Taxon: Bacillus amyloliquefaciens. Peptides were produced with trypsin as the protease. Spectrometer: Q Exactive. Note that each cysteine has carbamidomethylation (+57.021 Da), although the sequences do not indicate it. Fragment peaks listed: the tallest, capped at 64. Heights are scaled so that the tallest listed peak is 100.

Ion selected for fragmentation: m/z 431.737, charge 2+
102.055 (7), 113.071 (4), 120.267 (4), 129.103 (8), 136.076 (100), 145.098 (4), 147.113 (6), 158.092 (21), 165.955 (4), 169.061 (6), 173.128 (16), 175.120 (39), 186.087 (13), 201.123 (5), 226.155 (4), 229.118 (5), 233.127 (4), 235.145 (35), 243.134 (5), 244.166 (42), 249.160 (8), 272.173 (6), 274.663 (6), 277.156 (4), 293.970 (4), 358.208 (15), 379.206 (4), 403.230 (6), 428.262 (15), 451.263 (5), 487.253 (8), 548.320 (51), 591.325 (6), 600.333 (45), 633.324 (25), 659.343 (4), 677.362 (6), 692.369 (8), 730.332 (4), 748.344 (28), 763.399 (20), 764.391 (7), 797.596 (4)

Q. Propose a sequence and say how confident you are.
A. VYLENPK
How sure: 0.99
Close rivals: none

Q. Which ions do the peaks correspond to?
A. 147.113 -> y1, 244.166 -> y2, 358.208 -> y3, 487.253 -> y4, 600.333 -> y5, 763.399 -> y6, 129.103 -> y1-H2O, 226.155 -> y2-H2O, 235.145 -> a2, 243.134 -> internal-LE, 249.160 -> internal-YL-CO, 277.156 -> internal-YL, 102.055 -> immonium E, 136.076 -> immonium Y

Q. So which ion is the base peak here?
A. The ion observed at m/z 136.076 is immonium Y. It represents the immonium ion of tyrosine.